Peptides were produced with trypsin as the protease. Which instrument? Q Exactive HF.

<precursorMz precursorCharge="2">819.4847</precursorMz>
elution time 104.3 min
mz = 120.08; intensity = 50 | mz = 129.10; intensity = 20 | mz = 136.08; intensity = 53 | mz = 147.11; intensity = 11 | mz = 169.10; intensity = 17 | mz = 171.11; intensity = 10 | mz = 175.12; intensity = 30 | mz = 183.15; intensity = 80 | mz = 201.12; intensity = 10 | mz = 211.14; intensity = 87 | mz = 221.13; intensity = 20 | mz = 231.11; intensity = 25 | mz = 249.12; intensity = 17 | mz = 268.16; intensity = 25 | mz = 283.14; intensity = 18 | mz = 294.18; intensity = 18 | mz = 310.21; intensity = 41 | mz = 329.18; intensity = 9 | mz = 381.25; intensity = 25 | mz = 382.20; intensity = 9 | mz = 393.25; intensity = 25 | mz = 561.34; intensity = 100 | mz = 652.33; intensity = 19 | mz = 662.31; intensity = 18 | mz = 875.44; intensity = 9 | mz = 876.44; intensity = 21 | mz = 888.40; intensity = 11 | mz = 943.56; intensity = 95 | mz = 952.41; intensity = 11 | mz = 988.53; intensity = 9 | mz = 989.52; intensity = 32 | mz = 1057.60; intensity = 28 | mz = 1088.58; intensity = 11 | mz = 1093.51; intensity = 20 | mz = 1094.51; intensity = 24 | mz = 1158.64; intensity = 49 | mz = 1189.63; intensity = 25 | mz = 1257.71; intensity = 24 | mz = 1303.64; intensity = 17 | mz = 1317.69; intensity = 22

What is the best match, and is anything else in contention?
VAPIVTNPTAIPAVFK
Confidence: firm, 99%

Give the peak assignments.
120.08 [immonium F], 129.10 [y1-H2O+], 147.11 [y1+], 169.10 [int. AP], 171.11 [b2+], 183.15 [int. PI-CO], 201.12 [int. VT], 211.14 [int. PI], 268.16 [b3+], 294.18 [y2+], 310.21 [int. PIV], 381.25 [b4+], 393.25 [y3+], 561.34 [y5+], 943.56 [y9+], 1057.60 [y10+], 1158.64 [y11+], 1257.71 [y12+]

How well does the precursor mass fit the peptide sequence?
The computed m/z is 819.4849; the error is therefore -0.2 ppm.

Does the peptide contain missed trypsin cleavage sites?
It has none.

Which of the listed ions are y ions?
y1, y2, y3, y5, y9, y10, y11 and y12.

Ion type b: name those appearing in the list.
b2, b3 and b4.